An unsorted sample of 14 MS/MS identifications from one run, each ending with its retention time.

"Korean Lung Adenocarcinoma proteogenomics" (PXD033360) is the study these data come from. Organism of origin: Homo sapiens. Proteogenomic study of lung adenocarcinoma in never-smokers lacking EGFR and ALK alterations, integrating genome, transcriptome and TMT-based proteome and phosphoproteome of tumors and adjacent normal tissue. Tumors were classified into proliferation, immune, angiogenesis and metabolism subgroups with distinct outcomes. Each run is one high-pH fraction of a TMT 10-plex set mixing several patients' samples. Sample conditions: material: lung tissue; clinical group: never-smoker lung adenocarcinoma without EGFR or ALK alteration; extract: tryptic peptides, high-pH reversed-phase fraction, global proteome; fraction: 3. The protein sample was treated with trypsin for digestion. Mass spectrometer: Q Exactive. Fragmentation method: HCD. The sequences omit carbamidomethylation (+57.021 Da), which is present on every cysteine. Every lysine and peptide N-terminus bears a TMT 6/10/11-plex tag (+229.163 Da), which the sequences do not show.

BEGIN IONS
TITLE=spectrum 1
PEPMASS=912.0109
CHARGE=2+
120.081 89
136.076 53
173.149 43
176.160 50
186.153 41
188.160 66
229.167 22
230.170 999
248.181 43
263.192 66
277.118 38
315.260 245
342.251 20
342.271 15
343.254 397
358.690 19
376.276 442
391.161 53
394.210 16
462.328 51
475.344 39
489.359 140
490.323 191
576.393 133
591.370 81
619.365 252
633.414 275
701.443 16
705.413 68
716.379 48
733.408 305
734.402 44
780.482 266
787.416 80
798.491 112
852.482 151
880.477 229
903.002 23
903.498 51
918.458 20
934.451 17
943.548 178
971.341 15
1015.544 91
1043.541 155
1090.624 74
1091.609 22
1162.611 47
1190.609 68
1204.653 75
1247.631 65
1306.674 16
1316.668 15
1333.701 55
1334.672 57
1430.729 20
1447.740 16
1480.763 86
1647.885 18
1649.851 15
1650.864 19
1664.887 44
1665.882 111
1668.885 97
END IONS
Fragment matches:
376.276: y1 +K
489.359: y2 +L
576.393: y3 +S
633.414: y4 +G
780.482: y5 +F
943.548: y6 +Y
1090.624: y7 +F
1204.653: y8 +N
1333.701: y9 +E
1480.763: y10 +F
343.254: b1 +L
490.323: b2 +F
619.365: b3 +E
733.408: b4 +N
880.477: b5 +F
1043.541: b6 +Y
1190.609: b7 +F
1247.631: b8 +G
1334.672: b9 +S
1447.740: b10 +L
716.379: b4-NH3
1430.729: b10-NH3
315.260: a1
462.328: a2
591.370: a3
705.413: a4
852.482: a5
1015.544: a6
1162.611: a7
1306.674: a9
903.002: p-H2O^2
903.498: p-NH3^2
277.118: int FE
391.161: int FEN
120.081: Imm-F
136.076: Imm-Y
230.170: whole tag
Best candidate: LFENFYFGSLK
Confidence: confident
Could also be: none in contention
tR = 173.5 min

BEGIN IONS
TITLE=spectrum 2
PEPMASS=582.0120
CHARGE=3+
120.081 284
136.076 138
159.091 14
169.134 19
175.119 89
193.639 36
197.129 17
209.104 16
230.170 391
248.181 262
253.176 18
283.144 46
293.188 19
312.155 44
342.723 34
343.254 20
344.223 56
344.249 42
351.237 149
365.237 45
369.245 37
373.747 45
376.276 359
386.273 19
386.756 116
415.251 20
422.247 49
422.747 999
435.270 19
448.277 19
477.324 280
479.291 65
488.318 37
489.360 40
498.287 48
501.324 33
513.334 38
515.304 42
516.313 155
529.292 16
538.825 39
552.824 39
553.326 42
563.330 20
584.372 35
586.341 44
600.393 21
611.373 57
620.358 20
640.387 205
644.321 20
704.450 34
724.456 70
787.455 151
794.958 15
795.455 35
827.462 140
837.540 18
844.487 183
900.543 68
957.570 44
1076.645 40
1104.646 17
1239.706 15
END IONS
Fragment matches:
376.276: y1 +K
477.324: y2 +T
640.387: y3 +Y
787.455: y4 +F
900.543: y5 +I
386.273: b1 +R
193.639: b1^2
365.237: b4^2 +FPV
844.487: b5 +D
422.747: b5^2
957.570: b6 +I
479.291: b6^2
1104.646: b7 +F
552.824: b7^2
516.313: b2-NH3
827.462: b5-NH3
1076.645: a7
169.134: int PV-CO
197.129: int PV
312.155: int PVD
120.081: Imm-F
136.076: Imm-Y
230.170: whole tag
553.326: b7^2+i
Best candidate: RFPVDIFYTK
Confidence: confident
Could also be: none in contention
tR = 153.1 min

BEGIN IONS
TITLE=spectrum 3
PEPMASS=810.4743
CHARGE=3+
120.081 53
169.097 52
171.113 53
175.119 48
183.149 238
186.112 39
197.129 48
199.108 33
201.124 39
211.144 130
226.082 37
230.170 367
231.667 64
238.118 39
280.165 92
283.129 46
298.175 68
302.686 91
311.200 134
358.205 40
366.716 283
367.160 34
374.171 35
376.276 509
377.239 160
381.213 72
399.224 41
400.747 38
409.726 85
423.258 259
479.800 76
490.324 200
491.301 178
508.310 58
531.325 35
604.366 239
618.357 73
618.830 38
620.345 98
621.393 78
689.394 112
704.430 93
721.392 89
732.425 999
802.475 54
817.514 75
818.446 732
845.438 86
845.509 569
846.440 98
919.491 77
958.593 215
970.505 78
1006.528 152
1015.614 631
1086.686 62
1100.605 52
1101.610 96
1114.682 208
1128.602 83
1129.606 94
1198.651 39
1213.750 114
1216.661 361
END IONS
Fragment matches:
376.276: y1 +K
491.301: y2 +D
620.345: y3 +E
721.392: y4 +T
818.446: y5 +P
409.726: y5^2
919.491: y6 +T
1006.528: y7 +S
1216.661: y9 +PL
377.239: b1 +F
490.324: b2 +I
604.366: b3 +N
732.425: b4 +Q
845.509: b5 +L
958.593: b6 +L
1015.614: b7 +G
1114.682: b8 +V
1213.750: b9 +V
1198.651: y9-H2O
704.430: a4
817.514: a5
1086.686: a8
171.113: int LG
183.149: int PL-CO
197.129: int VP
199.108: int TP
201.124: int LS
211.144: int PL
280.165: int PLS-H2O
298.175: int PLS
399.224: int PLST
120.081: Imm-F
230.170: whole tag
Best candidate: FINQLLGVVPLSTPTEDK
Confidence: confident
Could also be: none in contention
tR = 175.6 min

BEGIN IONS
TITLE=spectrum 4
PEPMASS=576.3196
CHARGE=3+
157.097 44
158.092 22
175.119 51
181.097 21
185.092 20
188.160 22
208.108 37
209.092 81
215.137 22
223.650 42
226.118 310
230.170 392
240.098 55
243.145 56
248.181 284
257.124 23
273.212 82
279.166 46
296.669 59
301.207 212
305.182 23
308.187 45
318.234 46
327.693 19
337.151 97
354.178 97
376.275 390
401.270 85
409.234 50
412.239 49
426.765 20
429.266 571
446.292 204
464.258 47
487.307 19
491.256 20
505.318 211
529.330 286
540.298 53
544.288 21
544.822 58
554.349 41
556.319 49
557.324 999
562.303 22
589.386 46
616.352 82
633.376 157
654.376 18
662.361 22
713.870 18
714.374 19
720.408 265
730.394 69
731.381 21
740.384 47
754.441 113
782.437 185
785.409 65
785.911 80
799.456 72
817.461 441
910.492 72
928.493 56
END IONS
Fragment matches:
376.275: y1 +K
505.318: y2 +E
633.376: y3 +Q
720.408: y4 +S
817.461: y5 +P
409.234: y5^2
301.207: b1 +A
429.266: b2 +Q
557.324: b3 +Q
654.376: b4 +P
782.437: b5 +Q
910.492: b6 +Q
487.307: y2-H2O
616.352: y3-NH3
308.187: y3-H2O^2
799.456: y5-H2O
928.493: y6-NH3
464.258: y6-H2O^2
412.239: b2-NH3
540.298: b3-NH3
273.212: a1
401.270: a2
529.330: a3
754.441: a5
157.097: int PS-CO
185.092: int PS
226.118: int QP
257.124: int QQ
354.178: int QQP
230.170: whole tag
Best candidate: AQQPQQPSQEK
Confidence: confident
Could also be: none in contention
tR = 74.5 min

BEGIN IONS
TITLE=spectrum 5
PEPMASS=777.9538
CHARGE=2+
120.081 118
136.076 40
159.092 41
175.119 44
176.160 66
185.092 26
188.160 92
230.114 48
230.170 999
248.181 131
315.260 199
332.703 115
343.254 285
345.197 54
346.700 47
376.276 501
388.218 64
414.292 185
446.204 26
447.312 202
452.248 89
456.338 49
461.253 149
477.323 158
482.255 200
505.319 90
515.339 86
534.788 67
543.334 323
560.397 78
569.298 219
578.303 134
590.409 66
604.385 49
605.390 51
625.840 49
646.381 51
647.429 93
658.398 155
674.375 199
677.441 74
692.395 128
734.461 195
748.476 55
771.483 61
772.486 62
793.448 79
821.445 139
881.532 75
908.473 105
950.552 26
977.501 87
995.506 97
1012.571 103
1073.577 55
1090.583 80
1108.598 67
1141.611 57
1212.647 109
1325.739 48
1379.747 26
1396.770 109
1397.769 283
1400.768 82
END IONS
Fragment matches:
376.276: y1 +K
447.312: y2 +A
560.397: y3 +L
647.429: y4 +S
734.461: y5 +S
881.532: y6 +F
1012.571: y7 +M
1141.611: y8 +E
1212.647: y9 +A
343.254: b1 +L
414.292: b2 +A
543.334: b3 +E
674.375: b4 +M
821.445: b5 +F
908.473: b6 +S
995.506: b7 +S
1108.598: b8 +L
977.501: b7-H2O
1090.583: b8-H2O
315.260: a1
515.339: a3
646.381: a4
793.448: a5
120.081: Imm-F
230.170: whole tag
Best candidate: LAEMFSSLAK
Confidence: confident
Could also be: none in contention
tR = 167.8 min

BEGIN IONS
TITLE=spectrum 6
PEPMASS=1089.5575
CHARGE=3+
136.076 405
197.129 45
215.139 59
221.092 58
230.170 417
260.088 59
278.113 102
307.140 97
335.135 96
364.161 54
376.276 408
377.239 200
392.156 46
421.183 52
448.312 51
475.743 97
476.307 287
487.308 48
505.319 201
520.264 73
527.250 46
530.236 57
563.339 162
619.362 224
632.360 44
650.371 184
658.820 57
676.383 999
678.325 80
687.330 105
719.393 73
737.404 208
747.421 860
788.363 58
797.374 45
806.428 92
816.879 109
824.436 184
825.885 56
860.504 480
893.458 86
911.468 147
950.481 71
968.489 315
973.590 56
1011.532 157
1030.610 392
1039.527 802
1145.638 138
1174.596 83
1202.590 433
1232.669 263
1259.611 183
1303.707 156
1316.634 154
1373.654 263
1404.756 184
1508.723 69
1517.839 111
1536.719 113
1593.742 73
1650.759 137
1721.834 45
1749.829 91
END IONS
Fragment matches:
376.276: y1 +K
505.319: y2 +E
619.362: y3 +N
676.383: y4 +G
747.421: y5 +A
860.504: y6 +L
973.590: y7 +L
1030.610: y8 +G
1145.638: y9 +D
1232.669: y10 +S
1303.707: y11 +A
1404.756: y12 +T
1517.839: y13 +L
377.239: b1 +F
476.307: b2 +V
563.339: b3 +S
650.371: b4 +S
737.404: b5 +S
824.436: b6 +S
911.468: b7 +S
968.489: b8 +G
1039.527: b9 +A
1202.590: b10 +Y
1259.611: b11 +G
1316.634: b12 +G
1373.654: b13 +G
1536.719: b14 +Y
1593.742: b15 +G
1650.759: b16 +G
1749.829: b17 +V
487.308: y2-H2O
632.360: b4-H2O
719.393: b5-H2O
806.428: b6-H2O
893.458: b7-H2O
950.481: b8-H2O
448.312: a2
1011.532: a9
1174.596: a10
1508.723: a14
1721.834: a17
197.129: int LT-H2O
215.139: int LT
221.092: int YG
260.088: int SDG
278.113: int YGG
335.135: int YGGG
136.076: Imm-Y
230.170: whole tag
Best candidate: FVSSSSSGAYGGGYGGVLTASDGLLAGNEK
Confidence: confident
Could also be: none in contention
tR = 163.3 min

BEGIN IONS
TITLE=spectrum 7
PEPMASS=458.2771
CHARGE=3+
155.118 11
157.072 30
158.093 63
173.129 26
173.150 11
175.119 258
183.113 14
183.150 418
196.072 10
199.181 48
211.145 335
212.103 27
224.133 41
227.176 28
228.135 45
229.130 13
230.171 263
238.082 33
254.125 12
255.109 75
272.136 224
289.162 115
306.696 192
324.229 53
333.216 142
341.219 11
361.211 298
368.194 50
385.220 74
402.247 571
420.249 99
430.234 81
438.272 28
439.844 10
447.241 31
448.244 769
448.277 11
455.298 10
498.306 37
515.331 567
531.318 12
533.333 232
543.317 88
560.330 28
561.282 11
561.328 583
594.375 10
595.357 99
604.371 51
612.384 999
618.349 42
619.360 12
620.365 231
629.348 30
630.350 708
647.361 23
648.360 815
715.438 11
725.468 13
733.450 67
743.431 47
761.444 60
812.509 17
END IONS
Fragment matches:
175.119: y1 +R
289.162: y2 +N
402.247: y3 +I
515.331: y4 +L
612.384: y5 +P
306.696: y5^2
725.468: y6 +L
361.211: b1 +M
448.244: b2 +S
561.328: b3 +L
648.360: b4 +S
761.444: b5 +L
158.093: y1-NH3
272.136: y2-NH3
385.220: y3-NH3
498.306: y4-NH3
595.357: y5-NH3
430.234: b2-H2O
543.317: b3-H2O
630.350: b4-H2O
743.431: b5-H2O
333.216: a1
420.249: a2
533.333: a3
620.365: a4
733.450: a5
183.150: int LP-CO
199.181: int LI-CO
211.145: int LP
227.176: int LI
228.135: int IN
324.229: int LPL
341.219: int LIN
438.272: int PLIN
230.171: whole tag
Best candidate: MSLSLPLINR
Confidence: confident
Could also be: none in contention
tR = 161.4 min

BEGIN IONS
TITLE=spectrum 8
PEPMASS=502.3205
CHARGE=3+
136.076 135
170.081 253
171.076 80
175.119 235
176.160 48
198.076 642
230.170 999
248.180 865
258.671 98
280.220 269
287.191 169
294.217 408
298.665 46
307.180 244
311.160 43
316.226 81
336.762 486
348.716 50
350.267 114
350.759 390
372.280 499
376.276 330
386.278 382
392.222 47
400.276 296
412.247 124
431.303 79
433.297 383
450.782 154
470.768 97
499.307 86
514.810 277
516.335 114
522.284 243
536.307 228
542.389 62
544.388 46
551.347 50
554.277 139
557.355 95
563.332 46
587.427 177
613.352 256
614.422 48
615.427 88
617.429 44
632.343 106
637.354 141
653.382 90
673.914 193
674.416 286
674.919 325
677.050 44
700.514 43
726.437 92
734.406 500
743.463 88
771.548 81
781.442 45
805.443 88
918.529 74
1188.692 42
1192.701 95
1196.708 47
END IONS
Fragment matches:
376.276: y1 +K
536.307: y2 +C
637.354: y3 +T
734.406: y4 +P
805.443: y5 +A
918.529: y6 +L
587.427: b1 +K
294.217: b1^2
700.514: b2 +L
350.759: b2^2
771.548: b3 +A
386.278: b3^2
230.170: whole tag
Best candidate: KLAPTCK
Confidence: confident
Could also be: none in contention
tR = 90.1 min

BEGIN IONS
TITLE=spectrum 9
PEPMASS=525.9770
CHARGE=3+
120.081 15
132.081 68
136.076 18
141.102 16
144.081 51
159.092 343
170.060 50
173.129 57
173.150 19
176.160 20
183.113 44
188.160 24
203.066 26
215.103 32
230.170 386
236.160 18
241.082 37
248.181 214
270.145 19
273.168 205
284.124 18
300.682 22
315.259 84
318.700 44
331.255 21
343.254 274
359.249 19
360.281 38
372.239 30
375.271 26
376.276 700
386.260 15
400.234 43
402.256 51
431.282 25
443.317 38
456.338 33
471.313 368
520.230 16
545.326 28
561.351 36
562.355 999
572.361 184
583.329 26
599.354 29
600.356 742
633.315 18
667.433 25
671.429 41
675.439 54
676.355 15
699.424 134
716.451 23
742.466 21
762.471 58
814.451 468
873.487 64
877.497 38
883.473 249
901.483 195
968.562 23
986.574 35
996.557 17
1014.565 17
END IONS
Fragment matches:
376.276: y1 +K
562.355: y2 +W
675.439: y3 +L
762.471: y4 +S
877.497: y5 +D
343.254: b1 +L
471.313: b2 +Q
600.356: b3 +E
699.424: b4 +V
814.451: b5 +D
901.483: b6 +S
1014.565: b7 +L
359.249: y1-NH3
545.326: y2-NH3
273.168: y2-NH3^2
583.329: b3-NH3
883.473: b6-H2O
996.557: b7-H2O
315.259: a1
443.317: a2
572.361: a3
671.429: a4
873.487: a6
986.574: a7
203.066: int DS
215.103: int VD
159.092: Imm-W
230.170: whole tag
Best candidate: LQEVDSLWK
Confidence: confident
Could also be: none in contention
tR = 157.9 min

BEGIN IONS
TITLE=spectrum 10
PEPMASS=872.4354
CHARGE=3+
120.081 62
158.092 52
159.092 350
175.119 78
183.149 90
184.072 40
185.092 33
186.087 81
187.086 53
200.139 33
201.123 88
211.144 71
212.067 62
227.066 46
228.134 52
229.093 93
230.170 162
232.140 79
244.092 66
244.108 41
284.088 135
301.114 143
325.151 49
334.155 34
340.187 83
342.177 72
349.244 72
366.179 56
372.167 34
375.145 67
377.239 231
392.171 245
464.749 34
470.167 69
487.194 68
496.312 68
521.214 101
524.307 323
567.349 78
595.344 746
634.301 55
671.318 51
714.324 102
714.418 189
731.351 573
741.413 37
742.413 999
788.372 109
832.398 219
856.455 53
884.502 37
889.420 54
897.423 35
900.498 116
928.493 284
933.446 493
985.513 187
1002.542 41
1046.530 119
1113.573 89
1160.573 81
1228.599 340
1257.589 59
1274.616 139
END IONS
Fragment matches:
175.119: y1 +R
232.140: y2 +G
392.171: y3 +C
521.214: y4 +E
634.301: y5 +L
731.351: y6 +P
366.179: y6^2
832.398: y7 +T
933.446: y8 +T
1046.530: y9 +L
1160.573: y10 +N
1274.616: y11 +N
377.239: b1 +F
524.307: b2 +F
595.344: b3 +A
742.413: b4 +F
928.493: b5 +W
985.513: b6 +G
1113.573: b7 +Q
1228.599: b8 +D
158.092: y1-NH3
375.145: y3-NH3
714.324: y6-NH3
1257.589: y11-NH3
349.244: a1
496.312: a2
567.349: a3
714.418: a4
900.498: a5
183.149: int PL-CO
186.087: int GQ
200.139: int IN-CO
211.144: int PL
228.134: int IN
229.093: int NN
244.092: int QD
244.108: int WG
301.114: int GQD
334.155: int FW
340.187: int PLE
342.177: int INN
372.167: int WGQ
487.194: int WGQD
120.081: Imm-F
159.092: Imm-W
230.170: whole tag
Best candidate: FFAFWGQDINNLTTPLECGR
Confidence: confident
Could also be: none in contention
tR = 179.2 min

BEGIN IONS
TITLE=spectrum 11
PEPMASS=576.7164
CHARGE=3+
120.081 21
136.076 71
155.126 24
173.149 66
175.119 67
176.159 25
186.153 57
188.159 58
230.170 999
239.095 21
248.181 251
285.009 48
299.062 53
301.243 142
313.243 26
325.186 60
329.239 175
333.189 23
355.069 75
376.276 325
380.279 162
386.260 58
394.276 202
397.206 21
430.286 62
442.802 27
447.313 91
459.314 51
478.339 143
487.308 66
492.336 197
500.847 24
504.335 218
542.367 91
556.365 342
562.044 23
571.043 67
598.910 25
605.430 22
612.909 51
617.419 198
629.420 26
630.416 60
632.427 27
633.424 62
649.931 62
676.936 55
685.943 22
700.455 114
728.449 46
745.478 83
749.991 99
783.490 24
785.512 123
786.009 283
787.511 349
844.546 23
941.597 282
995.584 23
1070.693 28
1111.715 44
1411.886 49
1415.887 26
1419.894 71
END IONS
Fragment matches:
376.276: y1 +K
504.335: y2 +Q
617.419: y3 +I
745.478: y4 +Q
844.546: y5 +V
941.597: y6 +P
649.931: y7^2 +K
700.455: y8^2 +T
329.239: b1 +V
430.286: b2 +T
394.276: b3^2 +K
442.802: b4^2 +P
492.336: b5^2 +V
1111.715: b6 +Q
556.365: b6^2
612.909: b7^2 +I
676.936: b8^2 +Q
487.308: y2-NH3
728.449: y4-NH3
301.243: a1
571.043: p-NH3^3
325.186: int PVQ
459.314: int TK
230.170: whole tag
Best candidate: VTKPVQIQK
Confidence: confident
Could also be: none in contention
tR = 107.3 min

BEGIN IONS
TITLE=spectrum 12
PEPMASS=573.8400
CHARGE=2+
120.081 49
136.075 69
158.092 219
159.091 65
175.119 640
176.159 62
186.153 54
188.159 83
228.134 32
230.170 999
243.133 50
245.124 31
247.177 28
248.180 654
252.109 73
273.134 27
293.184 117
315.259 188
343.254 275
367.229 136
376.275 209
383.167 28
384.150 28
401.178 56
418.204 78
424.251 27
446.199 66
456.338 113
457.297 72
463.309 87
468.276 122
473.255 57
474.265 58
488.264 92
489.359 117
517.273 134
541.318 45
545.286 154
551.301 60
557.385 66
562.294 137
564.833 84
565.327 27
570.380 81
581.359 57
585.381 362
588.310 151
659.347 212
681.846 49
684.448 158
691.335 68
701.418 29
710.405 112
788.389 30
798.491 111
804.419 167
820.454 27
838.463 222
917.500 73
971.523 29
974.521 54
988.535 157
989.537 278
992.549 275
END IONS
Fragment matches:
175.119: y1 +R
562.294: y5
691.335: y6 +E
804.419: y7 +L
343.254: b1 +L
456.338: b2 +L
585.381: b3 +E
684.448: b4 +V
798.491: b5 +N
158.092: y1-NH3
245.124: y2-NH3
446.199: y4-NH3
273.134: y5-NH3^2
315.259: a1
557.385: a3
564.833: p-H2O^2
565.327: p-NH3^2
230.170: whole tag
Best candidate: LLEVNSSR
Confidence: confident
Could also be: none in contention
tR = 112.7 min

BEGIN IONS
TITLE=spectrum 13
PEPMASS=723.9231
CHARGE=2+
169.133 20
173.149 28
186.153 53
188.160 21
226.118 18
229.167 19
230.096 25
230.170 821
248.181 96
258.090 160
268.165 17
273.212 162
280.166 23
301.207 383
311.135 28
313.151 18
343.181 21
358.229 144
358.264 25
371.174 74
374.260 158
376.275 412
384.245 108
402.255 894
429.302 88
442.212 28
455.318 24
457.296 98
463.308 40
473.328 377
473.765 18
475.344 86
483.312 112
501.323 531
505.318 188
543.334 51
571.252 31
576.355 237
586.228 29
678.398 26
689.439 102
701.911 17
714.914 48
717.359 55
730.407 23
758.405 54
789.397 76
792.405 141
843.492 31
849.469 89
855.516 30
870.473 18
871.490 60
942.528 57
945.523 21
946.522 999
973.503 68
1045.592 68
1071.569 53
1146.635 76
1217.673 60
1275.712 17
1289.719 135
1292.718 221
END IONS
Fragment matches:
376.275: y1 +K
505.318: y2 +E
576.355: y3 +A
689.439: y4 +L
849.469: y5 +C
946.522: y6 +P
473.765: y6^2
1045.592: y7 +V
1146.635: y8 +T
301.207: b1 +A
402.255: b2 +T
501.323: b3 +V
758.405: b5 +PC
871.490: b6 +L
942.528: b7 +A
1071.569: b8 +E
358.264: y1-H2O
384.245: b2-H2O
483.312: b3-H2O
273.212: a1
374.260: a2
473.328: a3
730.407: a5
843.492: a6
714.914: p-H2O^2
230.096: int PC-CO
258.090: int PC
371.174: int PCL
442.212: int PCLA
571.252: int PCLAE
230.170: whole tag
Best candidate: ATVPCLAEK
Confidence: confident
Could also be: none in contention
tR = 121.8 min

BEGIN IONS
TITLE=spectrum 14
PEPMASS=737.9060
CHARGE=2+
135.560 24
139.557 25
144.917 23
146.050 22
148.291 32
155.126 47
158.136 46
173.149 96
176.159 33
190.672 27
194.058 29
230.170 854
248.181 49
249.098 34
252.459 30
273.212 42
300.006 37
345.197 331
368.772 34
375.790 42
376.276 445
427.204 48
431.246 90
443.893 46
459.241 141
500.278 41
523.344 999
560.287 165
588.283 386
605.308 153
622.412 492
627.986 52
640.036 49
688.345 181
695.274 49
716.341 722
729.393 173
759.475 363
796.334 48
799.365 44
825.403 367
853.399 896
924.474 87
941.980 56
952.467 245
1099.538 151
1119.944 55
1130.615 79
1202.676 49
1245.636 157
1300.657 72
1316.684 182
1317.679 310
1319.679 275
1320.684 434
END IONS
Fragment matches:
376.276: y1 +K
523.344: y2 +F
622.412: y3 +V
759.475: y4 +H
1130.615: y7 +NEQ
345.197: b1 +D
459.241: b2 +N
588.283: b3 +E
716.341: b4 +Q
853.399: b5 +H
427.204: b5^2
952.467: b6 +V
1099.538: b7 +F
500.278: y6-NH3^2
431.246: a2
560.287: a3
688.345: a4
825.403: a5
924.474: a6
729.393: p-NH3^2
230.170: whole tag
Best candidate: DNEQHVFK
Confidence: confident
Could also be: none in contention
tR = 87.8 min